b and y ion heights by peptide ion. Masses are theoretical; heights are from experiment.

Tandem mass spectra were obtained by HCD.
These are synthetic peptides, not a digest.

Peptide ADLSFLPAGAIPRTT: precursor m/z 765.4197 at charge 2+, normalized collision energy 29
187.0713 1 b(2)
300.1554 5 b(3)
387.1874 4 b(4)
442.2534 7 y(9)^2
474.2671 12 y(4)
498.7955 2 y(10)^2
534.2559 9 b(5)
587.3511 3 y(5)
647.3399 6 b(6)
658.3882 1 y(6)
715.4097 6 y(7)
786.4468 3 y(8)
883.4996 100 y(9)
996.5837 12 y(10)
1143.6521 5 y(11)
1230.6841 3 y(12)

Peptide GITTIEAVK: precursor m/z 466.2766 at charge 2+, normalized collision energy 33
147.1128 34 y(1)
171.1128 30 b(2)
246.1812 13 y(2)
272.1605 6 b(3)
317.2183 24 y(3)
330.7000 2 y(6)^2
446.2609 28 y(4)
559.3450 41 y(5)
615.3348 2 b(6)
660.3926 39 y(6)
761.4404 100 y(7)

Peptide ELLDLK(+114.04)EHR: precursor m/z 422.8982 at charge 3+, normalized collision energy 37
156.5926 2 y(2)^2
175.1190 64 y(1)
243.1339 4 b(2)
312.1779 96 y(2)
342.1828 17 y(4)^2
398.7249 27 y(5)^2
441.2205 100 y(3)
456.2383 22 y(6)^2
512.7803 6 y(7)^2
569.3224 16 y(8)^2
683.3583 70 y(4)
796.4424 26 y(5)
911.4694 31 y(6)
1024.5535 1 y(7)

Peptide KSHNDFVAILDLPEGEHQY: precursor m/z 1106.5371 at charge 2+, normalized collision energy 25
310.1397 5 y(2)
353.1932 10 b(3)
447.1987 26 y(3)
467.2361 7 b(4)
576.2413 3 y(4)
582.2631 29 b(5)
633.2627 24 y(5)
729.3315 12 b(6)
762.3053 6 y(6)
828.3999 39 b(7)
859.3581 100 y(7)
883.4414 3 b(16)^2
899.4370 28 b(8)
951.9709 38 b(17)^2
972.4421 78 y(8)
998.9736 46 y(17)^2
1012.5211 63 b(9)
1016.0002 79 b(18)^2
1042.4896 29 y(18)^2
1087.4691 34 y(9)
1125.6051 30 b(10)
1200.5531 45 y(10)
1240.6321 46 b(11)
1313.6372 9 y(11)
1353.7162 34 b(12)
1384.6743 18 y(12)
1483.7427 4 y(13)

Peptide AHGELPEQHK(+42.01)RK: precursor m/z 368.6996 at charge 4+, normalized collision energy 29
147.1128 2 y(1)
209.1033 43 b(2)
266.1248 26 b(3)
303.2139 5 y(2)
305.6928 9 y(4)^2
322.1823 26 y(7)^3
369.7221 8 y(5)^2
395.1674 70 b(4)
434.2434 29 y(6)^2
473.3195 13 y(3)
482.7698 100 y(7)^2
508.2514 16 b(5)
610.3784 20 y(4)
738.4370 15 y(5)
867.4796 10 y(6)